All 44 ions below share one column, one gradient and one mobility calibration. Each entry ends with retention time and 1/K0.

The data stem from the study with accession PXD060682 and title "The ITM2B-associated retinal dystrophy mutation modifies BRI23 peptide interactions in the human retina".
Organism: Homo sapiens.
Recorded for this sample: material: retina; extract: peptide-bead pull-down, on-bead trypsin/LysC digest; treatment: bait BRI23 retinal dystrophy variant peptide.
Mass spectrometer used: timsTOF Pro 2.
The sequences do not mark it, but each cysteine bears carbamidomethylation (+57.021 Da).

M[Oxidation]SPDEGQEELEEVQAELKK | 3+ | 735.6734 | 34.2 min | 0.973
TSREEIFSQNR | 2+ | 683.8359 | 11.8 min | 0.957
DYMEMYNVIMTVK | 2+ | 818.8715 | 42.0 min | 1.111
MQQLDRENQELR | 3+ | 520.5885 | 11.4 min | 0.811
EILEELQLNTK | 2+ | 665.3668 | 31.5 min | 0.997
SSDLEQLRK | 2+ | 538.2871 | 10.1 min | 0.858
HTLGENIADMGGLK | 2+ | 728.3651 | 25.4 min | 1.018
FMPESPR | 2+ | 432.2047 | 12.4 min | 0.807
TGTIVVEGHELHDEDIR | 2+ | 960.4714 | 20.0 min | 1.214
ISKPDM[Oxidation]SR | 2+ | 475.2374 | 7.2 min | 0.807
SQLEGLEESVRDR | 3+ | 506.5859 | 21.6 min | 0.828
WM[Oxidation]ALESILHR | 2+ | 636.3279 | 32.6 min | 0.959
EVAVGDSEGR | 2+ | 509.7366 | 7.2 min | 0.825
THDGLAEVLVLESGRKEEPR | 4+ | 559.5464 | 28.6 min | 0.860
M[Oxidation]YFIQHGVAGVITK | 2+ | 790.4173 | 29.3 min | 1.070
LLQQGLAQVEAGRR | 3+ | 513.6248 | 20.4 min | 0.821
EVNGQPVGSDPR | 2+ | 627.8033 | 7.8 min | 0.925
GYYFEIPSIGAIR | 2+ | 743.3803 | 41.1 min | 1.015
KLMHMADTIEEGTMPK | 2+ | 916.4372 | 19.9 min | 1.138
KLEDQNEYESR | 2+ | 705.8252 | 7.6 min | 0.968
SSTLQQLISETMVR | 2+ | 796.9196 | 42.0 min | 1.045
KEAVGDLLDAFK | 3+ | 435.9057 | 34.3 min | 0.757
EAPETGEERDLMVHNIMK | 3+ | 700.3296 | 23.6 min | 0.952
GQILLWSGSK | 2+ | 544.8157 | 29.8 min | 0.892
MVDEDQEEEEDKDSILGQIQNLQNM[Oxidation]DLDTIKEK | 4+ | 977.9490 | 40.6 min | 1.143
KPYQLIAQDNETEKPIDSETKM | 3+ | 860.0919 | 20.5 min | 0.984
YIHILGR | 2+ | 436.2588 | 19.4 min | 0.815
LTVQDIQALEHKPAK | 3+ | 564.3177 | 25.7 min | 0.835
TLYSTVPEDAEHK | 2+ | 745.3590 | 14.1 min | 1.031
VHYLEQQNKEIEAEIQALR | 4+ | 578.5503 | 32.4 min | 0.865
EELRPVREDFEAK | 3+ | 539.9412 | 14.7 min | 0.830
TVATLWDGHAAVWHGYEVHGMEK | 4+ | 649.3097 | 30.9 min | 0.919
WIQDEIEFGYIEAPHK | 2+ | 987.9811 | 35.8 min | 1.227
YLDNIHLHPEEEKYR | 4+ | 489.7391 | 17.8 min | 0.813
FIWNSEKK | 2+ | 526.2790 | 17.3 min | 0.890
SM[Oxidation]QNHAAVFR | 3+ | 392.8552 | 10.7 min | 0.750
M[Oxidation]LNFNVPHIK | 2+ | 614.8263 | 30.3 min | 0.961
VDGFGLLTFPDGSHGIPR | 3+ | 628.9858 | 38.2 min | 0.956
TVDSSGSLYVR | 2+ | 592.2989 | 15.0 min | 0.907
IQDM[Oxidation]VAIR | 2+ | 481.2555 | 19.9 min | 0.822
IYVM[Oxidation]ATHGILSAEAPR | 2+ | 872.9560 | 29.0 min | 1.164
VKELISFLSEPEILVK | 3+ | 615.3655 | 41.0 min | 0.908
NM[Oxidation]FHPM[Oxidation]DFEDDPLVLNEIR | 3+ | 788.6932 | 40.6 min | 0.910
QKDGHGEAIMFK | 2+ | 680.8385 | 12.2 min | 0.980